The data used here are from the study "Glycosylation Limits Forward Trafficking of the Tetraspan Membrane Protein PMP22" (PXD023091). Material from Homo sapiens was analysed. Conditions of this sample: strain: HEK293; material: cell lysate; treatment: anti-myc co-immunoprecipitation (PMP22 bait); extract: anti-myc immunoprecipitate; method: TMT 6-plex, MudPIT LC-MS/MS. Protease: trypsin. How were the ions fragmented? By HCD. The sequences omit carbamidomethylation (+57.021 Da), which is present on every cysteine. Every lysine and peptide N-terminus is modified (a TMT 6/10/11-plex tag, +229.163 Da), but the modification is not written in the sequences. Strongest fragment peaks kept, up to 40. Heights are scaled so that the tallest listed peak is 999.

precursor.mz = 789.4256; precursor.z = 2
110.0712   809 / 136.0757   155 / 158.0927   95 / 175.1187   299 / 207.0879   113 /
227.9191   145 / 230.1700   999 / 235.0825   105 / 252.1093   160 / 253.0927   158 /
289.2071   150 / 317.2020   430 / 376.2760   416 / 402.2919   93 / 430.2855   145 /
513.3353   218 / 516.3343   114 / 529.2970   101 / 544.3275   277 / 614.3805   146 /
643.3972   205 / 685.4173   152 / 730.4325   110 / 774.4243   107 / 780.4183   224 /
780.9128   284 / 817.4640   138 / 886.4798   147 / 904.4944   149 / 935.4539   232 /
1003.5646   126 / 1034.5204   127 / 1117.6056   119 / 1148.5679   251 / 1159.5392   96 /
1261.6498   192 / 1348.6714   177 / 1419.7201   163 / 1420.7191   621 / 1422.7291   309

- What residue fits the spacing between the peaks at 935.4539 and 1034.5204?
  The residue mass of valine (V) is 99.0684, which matches the gap of 99.0665.

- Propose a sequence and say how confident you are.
  * SLNVSSSVNQASR (confidence 99%)

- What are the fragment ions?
  y1: 175.1187
y9: 935.4539
y10: 1034.5204
y11: 1148.5679
y12: 1261.6498
b1: 317.2020
b2: 430.2855
b3: 544.3275
b4: 643.3972
b5: 730.4325
b6: 817.4640
b7: 904.4944
b8: 1003.5646
b9: 1117.6056
y1-NH3: 158.0927
b7-H2O: 886.4798
a1: 289.2071
a2: 402.2919
a3: 516.3343
parent-H2O²⁺: 780.4183
parent-NH3²⁺: 780.9128
intact tag: 230.1700

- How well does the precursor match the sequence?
  The theoretical m/z is 789.4259, which gives an error of -0.3 ppm.

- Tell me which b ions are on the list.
  b1, b2, b3, b4, b5, b6, b7, b8 and b9.

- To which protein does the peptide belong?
  E3 ubiquitin-protein ligase HERC2 (HERC2, O95714), residues 2788 to 2800.